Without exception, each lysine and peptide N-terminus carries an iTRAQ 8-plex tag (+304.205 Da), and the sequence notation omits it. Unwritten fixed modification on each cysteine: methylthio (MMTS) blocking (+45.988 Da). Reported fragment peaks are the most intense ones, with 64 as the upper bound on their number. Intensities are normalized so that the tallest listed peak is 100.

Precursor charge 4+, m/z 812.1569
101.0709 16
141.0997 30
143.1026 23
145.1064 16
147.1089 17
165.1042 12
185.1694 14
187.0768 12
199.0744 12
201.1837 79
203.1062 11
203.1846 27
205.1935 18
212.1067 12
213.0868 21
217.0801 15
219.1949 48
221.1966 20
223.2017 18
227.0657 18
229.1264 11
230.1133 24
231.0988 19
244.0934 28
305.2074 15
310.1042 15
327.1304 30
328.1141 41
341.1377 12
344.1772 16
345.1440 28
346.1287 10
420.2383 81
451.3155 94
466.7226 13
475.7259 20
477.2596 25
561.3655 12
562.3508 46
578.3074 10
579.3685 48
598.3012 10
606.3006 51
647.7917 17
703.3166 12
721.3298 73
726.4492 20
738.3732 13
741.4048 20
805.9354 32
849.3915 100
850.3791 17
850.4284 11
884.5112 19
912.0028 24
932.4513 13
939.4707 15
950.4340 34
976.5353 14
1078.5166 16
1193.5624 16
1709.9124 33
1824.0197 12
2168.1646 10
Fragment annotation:
- 451.32: y1
- 579.37: y2
- 726.45: y3
- 884.51: y5
- 741.40: y11^2
- 805.94: y12^2
- 1709.91: y13
- 912.00: y14^2
- 976.54: y15^2
- 420.24: b1
- 477.26: b2
- 606.30: b3
- 721.33: b4
- 849.39: b5
- 950.43: b6
- 561.37: y2-H2O
- 562.35: y2-NH3
- 703.32: b4-H2O
- 578.31: a3
- 213.09: internal-TE-H2O
- 217.08: internal-DT
- 230.11: internal-QT
- 231.10: internal-TE
- 244.09: internal-DQ
- 101.07: immonium Q
Match: DGEDQTQDTELVETRPAGDGTFQK
P(correct): 0.99
Formula: C122[13C]14H217N37[15N]2O52
Calculated mass: 3244.5945 Da
Intensity explained: 54%
Cleavages seen: 15 of 23
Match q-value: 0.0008
Precursor neutral mass: 3244.598 Da

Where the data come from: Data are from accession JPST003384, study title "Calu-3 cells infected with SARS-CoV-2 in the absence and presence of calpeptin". The specimen is from Homo sapiens. The sample: strain: Calu-3; material: cells. Cleaved with trypsin. The data come from TripleTOF 5600.